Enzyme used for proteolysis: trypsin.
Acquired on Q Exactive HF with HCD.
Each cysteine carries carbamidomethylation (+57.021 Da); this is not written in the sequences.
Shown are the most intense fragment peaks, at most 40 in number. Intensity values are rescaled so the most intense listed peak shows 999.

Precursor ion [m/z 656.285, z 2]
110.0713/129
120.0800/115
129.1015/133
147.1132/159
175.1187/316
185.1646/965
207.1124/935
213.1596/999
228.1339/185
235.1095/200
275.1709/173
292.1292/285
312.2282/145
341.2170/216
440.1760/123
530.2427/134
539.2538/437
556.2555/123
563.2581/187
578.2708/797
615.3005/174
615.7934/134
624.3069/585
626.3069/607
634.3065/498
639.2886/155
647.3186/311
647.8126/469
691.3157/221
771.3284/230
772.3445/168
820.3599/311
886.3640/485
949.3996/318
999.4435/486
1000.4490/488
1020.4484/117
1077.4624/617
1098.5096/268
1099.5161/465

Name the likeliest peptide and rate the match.
SFGAEEQEVCR
P(correct): 99%

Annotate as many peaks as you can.
207.11  a2
1077.46  y9
949.40  y7
175.12  y1
820.36  y6
292.13  b3
691.32  y5
235.11  b2
563.26  y4
1020.45  y8
120.08  F immonium

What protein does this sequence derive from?
Antigen peptide transporter 2 (TAP2, E1BJS0), residues 357 to 367; it is shared, with other genes numbering 2.

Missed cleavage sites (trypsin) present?
Missed cleavages: none.

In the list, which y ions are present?
y1, y4, y5, y6, y7, y8 and y9.